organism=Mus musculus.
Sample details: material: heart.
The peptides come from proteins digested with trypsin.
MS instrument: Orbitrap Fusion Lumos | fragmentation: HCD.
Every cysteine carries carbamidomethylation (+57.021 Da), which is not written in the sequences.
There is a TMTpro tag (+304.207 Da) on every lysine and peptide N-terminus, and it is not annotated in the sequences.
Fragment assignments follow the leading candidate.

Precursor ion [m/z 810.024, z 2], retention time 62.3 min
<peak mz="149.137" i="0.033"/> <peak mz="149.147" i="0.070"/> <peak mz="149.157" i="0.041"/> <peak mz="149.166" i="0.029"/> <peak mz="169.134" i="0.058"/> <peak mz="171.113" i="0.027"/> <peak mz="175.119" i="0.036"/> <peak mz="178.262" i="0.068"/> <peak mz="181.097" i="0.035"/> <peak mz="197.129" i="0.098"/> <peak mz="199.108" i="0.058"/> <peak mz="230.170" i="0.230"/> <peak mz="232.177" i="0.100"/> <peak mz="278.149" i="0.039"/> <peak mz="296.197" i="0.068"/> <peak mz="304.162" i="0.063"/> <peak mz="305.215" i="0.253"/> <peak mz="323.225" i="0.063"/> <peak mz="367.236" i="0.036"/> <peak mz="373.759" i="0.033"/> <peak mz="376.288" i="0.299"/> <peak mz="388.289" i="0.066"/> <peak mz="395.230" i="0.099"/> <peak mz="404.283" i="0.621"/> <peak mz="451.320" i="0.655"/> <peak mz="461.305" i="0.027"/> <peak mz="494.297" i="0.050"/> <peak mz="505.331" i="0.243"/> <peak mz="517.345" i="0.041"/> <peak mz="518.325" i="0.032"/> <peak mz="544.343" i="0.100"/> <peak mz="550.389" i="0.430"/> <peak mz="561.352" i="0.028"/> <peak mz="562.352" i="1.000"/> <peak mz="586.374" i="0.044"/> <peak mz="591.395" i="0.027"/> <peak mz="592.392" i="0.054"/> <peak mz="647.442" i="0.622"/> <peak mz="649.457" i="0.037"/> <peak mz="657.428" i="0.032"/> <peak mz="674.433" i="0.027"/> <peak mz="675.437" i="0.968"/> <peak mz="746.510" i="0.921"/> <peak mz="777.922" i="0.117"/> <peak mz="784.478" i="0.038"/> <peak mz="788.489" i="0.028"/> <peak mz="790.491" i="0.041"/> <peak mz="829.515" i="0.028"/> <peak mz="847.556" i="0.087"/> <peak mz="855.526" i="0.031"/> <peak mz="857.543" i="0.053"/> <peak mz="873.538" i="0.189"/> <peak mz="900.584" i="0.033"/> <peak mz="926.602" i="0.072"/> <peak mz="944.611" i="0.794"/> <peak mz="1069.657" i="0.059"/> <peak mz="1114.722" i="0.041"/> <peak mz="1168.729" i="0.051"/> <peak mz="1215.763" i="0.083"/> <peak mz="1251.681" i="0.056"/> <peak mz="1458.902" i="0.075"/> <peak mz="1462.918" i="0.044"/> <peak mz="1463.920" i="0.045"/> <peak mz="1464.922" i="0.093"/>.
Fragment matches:
169.134 → internal PV-CO
171.113 → internal GI
181.097 → internal PT-H2O
197.129 → internal PV
199.108 → internal PT
296.197 → internal PVV
305.215 → tag ion
376.288 → a1
395.230 → internal PTPV
404.283 → b1
451.320 → y1
494.297 → internal PTPVV
505.331 → b2
544.343 → b3-H2O
550.389 → y2
562.352 → b3
647.442 → a4
649.457 → y3
657.428 → b4-H2O
675.437 → b4
746.510 → y4
847.556 → y5
855.526 → b6-H2O
873.538 → b6
926.602 → y6-H2O
944.611 → y6
1069.657 → b8
1114.722 → y8
1168.729 → b9
1215.763 → y9
Suggested sequence: VTGIPTPVVK 99%
PTMs: only the fixed ones
Share of listed intensity explained: 81%
Backbone bonds with an ion: 9 of 9
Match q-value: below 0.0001
Taxon: Mus musculus
Order not fixed by the main ion series: none